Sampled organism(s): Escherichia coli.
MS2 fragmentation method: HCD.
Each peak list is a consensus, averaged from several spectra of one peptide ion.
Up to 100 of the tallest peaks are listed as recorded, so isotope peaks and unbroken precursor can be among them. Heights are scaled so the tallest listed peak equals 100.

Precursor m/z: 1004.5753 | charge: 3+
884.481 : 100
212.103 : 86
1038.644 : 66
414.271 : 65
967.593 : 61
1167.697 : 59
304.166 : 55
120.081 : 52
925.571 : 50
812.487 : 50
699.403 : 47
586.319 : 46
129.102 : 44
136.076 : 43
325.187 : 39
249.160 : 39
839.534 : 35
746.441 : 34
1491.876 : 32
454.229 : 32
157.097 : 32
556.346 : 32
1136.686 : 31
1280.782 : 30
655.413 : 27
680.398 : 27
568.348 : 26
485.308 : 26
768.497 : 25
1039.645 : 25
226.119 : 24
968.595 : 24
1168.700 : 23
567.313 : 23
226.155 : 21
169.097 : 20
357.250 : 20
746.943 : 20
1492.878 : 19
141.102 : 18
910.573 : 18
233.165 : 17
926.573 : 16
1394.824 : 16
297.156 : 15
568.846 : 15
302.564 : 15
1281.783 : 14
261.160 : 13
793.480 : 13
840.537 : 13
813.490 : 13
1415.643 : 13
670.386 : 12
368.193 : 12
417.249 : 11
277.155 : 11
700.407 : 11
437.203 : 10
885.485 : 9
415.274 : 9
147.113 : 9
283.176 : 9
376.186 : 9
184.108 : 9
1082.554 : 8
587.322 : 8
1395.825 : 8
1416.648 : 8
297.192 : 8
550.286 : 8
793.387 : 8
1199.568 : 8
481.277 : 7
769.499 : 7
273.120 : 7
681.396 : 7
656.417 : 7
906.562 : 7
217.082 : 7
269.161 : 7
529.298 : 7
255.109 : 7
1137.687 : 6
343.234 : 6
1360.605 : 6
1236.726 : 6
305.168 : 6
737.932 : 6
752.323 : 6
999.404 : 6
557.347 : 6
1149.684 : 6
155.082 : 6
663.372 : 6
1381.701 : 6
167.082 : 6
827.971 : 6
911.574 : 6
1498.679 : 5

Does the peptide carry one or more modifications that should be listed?
Yes. Present: carbamidomethylation on C6.

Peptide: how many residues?
Residues: 26.

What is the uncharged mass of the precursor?
(m/z − 1.00728) × 3 = 3010.704 Da.

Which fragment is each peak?
y(1) +K at 147.113 | y(3) +PL at 357.250 | y(4) +G at 414.271 | y(5) +D at 529.298 | y(6) +G at 586.319 | y(7) +L at 699.403 | y(8) +I at 812.487 | y(9) +L at 925.571 | y(11) +EL at 1167.697 | y(12) +I at 1280.782 | y(13) +N at 1394.824 | y(14) +P at 1491.876 | y(14)++ at 746.441 | y(15)++ +Y at 827.971 | y(1)-H2O at 129.102 | y(11)-H2O at 1149.684 | y(14)-NH3++ at 737.932 | b(9)-NH3++ at 550.286 | b(11)-H2O++ at 670.386 | int PNI at 325.187 | int PNIE at 454.229 | int PNIEL at 567.313 | int PNIELL at 680.398 | F immonium at 120.081 | Y immonium at 136.076 | y(4) iso1 at 415.274 | y(6) iso1 at 587.322 | int PNIELL iso1 at 681.396 | y(7) iso1 at 700.407 | y(14)++ iso1 at 746.943 | y(8) iso1 at 813.490 | y(9) iso1 at 926.573 | y(11) iso1 at 1168.700 | y(12) iso1 at 1281.783 | y(13) iso1 at 1395.825 | y(14) iso1 at 1492.878

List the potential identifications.
LINAFC(cam)RLQKLYPNIELLILGDGPLK [confident, 99%]

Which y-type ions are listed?
y1, y3, y4, y5, y6, y7, y8, y9, y11, y12, y13, y14 and y15.

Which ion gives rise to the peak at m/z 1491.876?
What appears at m/z 1491.876 is y(14), namely the last 14 residues (PNIELLILGDGPLK), charge 1+.